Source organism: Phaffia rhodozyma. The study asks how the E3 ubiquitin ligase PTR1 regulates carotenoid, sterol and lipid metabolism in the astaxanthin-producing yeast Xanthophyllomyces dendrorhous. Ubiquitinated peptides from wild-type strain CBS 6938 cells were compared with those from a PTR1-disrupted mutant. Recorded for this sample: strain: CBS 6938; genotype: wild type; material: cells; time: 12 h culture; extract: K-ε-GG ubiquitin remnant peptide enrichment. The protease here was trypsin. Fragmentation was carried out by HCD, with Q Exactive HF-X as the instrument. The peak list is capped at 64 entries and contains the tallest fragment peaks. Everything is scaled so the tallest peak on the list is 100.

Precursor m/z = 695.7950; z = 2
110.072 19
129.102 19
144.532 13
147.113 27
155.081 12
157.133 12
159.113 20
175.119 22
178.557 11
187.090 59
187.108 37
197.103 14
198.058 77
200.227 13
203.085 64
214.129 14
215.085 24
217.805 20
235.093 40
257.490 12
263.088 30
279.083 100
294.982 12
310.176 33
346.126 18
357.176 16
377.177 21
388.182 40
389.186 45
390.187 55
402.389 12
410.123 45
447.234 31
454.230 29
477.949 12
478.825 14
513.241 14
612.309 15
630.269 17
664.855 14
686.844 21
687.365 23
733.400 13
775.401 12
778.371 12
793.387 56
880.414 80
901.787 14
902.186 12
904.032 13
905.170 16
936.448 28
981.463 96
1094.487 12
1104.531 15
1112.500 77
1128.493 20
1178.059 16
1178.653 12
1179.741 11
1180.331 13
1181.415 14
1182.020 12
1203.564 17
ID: MM[Oxidation]MTSGSTTHYK
Confidence: fair
Close rivals: M[Oxidation]MMTSGSTTHYK - speculative
From protein: ADP/ATP translocase (A0A0F7SX68) | Taxon: Phaffia rhodozyma
Matched peaks for the leading candidate:
| m/z | ion |
|---|---|
| 147.113 | y1 |
| 310.176 | y2 |
| 447.234 | y3 |
| 793.387 | y7 |
| 880.414 | y8 |
| 981.463 | y9 |
| 1112.500 | y10 |
| 630.269 | y11²⁺ |
| 279.083 | b2 |
| 410.123 | b3 |
| 129.102 | y1-H2O |
| 1094.487 | y10-H2O |
| 215.085 | b2-CH4SO |
| 346.126 | b3-CH4SO |
| 110.072 | immonium H |